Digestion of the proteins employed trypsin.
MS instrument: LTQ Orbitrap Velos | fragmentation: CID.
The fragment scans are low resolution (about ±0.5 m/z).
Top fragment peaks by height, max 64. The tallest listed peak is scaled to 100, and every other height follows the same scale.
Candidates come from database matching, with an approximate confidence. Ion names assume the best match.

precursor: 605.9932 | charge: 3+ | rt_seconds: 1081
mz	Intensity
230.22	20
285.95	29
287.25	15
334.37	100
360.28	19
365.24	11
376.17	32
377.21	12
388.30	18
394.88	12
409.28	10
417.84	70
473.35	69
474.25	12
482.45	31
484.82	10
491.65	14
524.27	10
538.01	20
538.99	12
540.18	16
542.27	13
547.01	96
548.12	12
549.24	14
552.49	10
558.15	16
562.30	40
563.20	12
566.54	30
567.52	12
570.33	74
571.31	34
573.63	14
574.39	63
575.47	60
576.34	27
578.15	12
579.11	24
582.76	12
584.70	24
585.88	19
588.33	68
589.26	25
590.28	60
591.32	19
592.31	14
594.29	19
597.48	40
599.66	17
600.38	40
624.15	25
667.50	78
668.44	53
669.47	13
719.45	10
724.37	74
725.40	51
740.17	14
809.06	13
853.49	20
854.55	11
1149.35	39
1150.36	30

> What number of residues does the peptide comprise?
12 amino acid residues.

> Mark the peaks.
y1 376.17, y2 473.35, y3 570.33, y4 667.50, y4^2 334.37, y5 724.37, y6 853.49, y7^2 491.65, y8^2 549.24, b4 719.45, b6^2 482.45, b7^2 547.01, b8 1149.35, b9^2 624.15, y1 13C 377.21, y2 13C 474.25, y3 13C 571.31, y6 13C 854.55, b8 13C 1150.36

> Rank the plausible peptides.
1. [TMT6plex]-PTYQDEEGPPPK[TMT6plex] (confidence 0.99)

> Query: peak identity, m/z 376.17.
For m/z 376.17, the assignment is y1: the last residue (K), charge 1+.

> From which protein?
Acyl-CoA desaturase 3 (Scd3, Q99PL7), residues 57 to 68; number of other genes with the same peptide: 1.

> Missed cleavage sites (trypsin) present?
None.

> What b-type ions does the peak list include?
b4, b6, b7, b8 and b9.